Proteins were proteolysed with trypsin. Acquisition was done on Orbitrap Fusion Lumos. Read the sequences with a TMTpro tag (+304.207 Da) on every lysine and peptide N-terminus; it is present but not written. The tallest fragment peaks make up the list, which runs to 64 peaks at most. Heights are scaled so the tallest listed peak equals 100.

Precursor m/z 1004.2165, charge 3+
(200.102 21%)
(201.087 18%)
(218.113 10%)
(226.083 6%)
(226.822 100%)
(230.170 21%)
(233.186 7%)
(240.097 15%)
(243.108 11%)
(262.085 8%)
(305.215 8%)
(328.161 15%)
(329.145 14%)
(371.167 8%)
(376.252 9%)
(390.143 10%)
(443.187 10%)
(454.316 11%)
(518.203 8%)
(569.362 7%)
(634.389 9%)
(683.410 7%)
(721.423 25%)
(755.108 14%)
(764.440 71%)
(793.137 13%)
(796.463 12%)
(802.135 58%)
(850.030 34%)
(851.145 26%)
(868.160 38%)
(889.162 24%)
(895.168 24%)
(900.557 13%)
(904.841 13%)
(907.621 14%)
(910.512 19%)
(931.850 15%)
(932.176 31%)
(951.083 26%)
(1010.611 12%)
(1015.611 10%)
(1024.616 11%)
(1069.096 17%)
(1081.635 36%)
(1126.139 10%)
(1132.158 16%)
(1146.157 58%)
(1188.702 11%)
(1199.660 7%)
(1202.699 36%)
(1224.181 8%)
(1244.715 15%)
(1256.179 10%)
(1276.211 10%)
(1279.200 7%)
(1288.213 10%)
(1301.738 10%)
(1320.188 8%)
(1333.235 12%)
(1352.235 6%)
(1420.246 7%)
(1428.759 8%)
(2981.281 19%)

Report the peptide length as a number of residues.
Number of residues: 18.

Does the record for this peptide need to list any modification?
Reportable modification: yes; oxidation on M14.

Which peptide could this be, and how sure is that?
AKVTEKETTFNELM(+15.99)NQQA (prob. 0.99)

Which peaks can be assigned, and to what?
y2 at 218.113 | b1 at 376.252 | b3 at 907.621 | b3(2+) at 454.316 | b5(2+) at 569.362 | b7(2+) at 850.030 | b8(2+) at 900.557 | b9(2+) at 951.083 | b10(2+) at 1024.616 | b11(2+) at 1081.635 | b12(2+) at 1146.157 | b13(2+) at 1202.699 | b14(2+) at 1276.211 | b15(2+) at 1333.235 | y2-H2O at 200.102 | y2-NH3 at 201.087 | y3-H2O at 328.161 | y3-NH3 at 329.145 | y4-NH3 at 443.187 | b10-H2O(2+) at 1015.611 | int. NQQ at 371.167 | int. M(+15.99)NQ at 390.143 | int. M(+15.99)NQQ at 518.203 | cleaved tag at 305.215